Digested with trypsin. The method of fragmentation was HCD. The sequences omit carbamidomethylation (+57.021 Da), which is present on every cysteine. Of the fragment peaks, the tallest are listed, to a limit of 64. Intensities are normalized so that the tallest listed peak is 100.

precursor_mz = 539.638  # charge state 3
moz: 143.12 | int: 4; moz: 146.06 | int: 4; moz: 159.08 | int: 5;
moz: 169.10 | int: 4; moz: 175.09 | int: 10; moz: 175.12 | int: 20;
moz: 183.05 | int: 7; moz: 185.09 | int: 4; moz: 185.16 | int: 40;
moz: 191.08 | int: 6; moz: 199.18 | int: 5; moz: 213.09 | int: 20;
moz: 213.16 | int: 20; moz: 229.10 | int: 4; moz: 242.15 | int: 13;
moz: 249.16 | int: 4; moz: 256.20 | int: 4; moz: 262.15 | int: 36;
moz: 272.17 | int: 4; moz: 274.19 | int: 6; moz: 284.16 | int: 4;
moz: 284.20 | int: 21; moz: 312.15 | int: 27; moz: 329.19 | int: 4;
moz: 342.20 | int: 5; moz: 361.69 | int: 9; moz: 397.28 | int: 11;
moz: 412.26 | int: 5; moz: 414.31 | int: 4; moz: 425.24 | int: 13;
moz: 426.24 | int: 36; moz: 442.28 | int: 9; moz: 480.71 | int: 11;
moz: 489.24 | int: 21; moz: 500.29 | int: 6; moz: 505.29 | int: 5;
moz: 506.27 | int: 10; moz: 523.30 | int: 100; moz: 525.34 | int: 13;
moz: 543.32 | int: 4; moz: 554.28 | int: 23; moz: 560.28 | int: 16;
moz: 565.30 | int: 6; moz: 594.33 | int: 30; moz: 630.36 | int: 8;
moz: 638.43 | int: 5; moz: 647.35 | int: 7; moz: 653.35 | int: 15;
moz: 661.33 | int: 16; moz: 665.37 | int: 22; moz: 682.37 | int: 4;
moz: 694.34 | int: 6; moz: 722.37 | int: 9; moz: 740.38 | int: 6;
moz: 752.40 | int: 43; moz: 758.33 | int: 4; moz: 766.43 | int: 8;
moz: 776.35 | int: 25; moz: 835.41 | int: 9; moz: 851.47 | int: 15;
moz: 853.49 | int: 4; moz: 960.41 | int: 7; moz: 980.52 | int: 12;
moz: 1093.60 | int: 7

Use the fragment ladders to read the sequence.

The precursor appears at m/z 539.638 with charge 3+; its neutral mass is 1615.892 Da.

y series, C-terminal end first, starting from the mass of water plus a proton (19.018):
y1 175.12: +156.10 = R
y2 272.17: +97.05 = P
y3 329.19: +57.02 = G
y4 426.24: +97.05 = P
y5 523.30: +97.06 = P
y6 594.33: +71.03 = A
y7 665.37: +71.04 = A
y8 752.40: +87.03 = S
y9 851.47: +99.07 = V
y10 980.52: +129.05 = a mass that would fit E
y11 1093.60: +113.08 = L/I
Gap from the last y ion to MH+: 523.30 = residues left unassigned

b-ion ladder, read starting at the N-terminus, from a single proton (1.007):
b2 213.16: +212.15 = a gap (could be L/I + V, in either order)
b4 425.24: +212.08 = a gap (could be D + P, in either order)
b 766.43: +341.19 = residues left unassigned

Across the two ladders, b 425.24 to the complement of y 1093.60: 99.07 = V

What the steps support is [212.15][212.08]VL[129.05]VSAAPPGPR; they leave the rest open. Leu and Ile weigh the same, so both are written L.

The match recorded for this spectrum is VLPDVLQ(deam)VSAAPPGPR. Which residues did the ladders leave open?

212.15 = VL (calculated 212.152)
212.08 = PD (calculated 212.080)
129.05 = Q(deam) (calculated 129.043)
The whole peptide comes to 1615.893 Da, against 1615.892 measured.

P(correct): 99%
Peaks accounted for:
* 159.08 = internal-SA
* 169.10 = internal-AP
* 175.12 = y1+
* 185.09 = internal-PD-CO
* 185.16 = a2+
* 213.09 = internal-PD
* 213.16 = b2+
* 262.15 = y5++
* 272.17 = y2+
* 312.15 = internal-PDV
* 329.19 = y3+
* 342.20 = internal-VLQ(deam)
* 425.24 = b4+
* 426.24 = y4+
* 506.27 = y5-NH3+
* 523.30 = y5+
* 554.28 = internal-PDVLQ(deam)
* 594.33 = y6+
* 653.35 = internal-PDVLQ(deam)V
* 665.37 = y7+
* 752.40 = y8+
* 766.43 = b7+
* 851.47 = y9+
* 980.52 = y10+
* 1093.60 = y11+